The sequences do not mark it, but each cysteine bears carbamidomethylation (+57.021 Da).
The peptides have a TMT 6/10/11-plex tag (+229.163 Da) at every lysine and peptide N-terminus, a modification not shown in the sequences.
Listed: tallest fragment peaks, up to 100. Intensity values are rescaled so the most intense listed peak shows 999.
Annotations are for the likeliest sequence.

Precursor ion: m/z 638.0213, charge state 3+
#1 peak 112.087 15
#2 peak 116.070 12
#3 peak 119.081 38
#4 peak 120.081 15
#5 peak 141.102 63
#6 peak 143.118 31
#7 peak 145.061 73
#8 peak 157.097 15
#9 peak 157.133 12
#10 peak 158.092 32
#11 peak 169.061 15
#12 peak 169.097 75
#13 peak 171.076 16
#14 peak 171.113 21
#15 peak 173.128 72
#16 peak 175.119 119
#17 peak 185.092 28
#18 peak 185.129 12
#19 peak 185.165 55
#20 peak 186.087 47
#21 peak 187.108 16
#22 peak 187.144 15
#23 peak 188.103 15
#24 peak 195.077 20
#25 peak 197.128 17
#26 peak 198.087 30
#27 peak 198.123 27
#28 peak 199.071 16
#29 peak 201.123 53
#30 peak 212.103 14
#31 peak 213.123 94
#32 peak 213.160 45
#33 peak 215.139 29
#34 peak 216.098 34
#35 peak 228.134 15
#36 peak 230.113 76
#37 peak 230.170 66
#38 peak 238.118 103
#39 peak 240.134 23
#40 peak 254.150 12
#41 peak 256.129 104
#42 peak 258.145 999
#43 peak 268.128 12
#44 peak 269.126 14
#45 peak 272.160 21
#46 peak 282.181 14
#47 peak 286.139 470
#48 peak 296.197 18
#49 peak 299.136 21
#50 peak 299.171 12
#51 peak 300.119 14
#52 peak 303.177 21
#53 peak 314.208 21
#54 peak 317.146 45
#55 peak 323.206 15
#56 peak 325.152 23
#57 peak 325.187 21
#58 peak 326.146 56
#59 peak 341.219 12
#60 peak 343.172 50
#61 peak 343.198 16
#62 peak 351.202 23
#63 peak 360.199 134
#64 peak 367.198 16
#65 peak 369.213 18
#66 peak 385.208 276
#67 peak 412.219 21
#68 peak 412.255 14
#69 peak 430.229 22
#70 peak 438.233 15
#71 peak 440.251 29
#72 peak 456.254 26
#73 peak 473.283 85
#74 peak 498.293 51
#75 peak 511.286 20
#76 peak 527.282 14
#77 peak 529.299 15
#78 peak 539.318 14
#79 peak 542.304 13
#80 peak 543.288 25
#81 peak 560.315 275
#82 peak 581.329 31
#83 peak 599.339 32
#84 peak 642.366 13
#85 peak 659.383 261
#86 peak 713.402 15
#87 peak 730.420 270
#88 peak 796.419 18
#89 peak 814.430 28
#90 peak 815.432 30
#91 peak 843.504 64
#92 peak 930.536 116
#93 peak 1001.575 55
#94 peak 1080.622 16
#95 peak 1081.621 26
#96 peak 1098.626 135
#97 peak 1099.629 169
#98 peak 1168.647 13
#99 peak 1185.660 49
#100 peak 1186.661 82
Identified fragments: no ion series assigned
Call: no reliable match
Neutral mass: 1911.042 Da

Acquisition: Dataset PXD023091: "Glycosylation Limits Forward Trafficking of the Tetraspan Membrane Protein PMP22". Sample organism: Homo sapiens. Enzymatic digestion was performed using trypsin. Method used for fragmentation: HCD.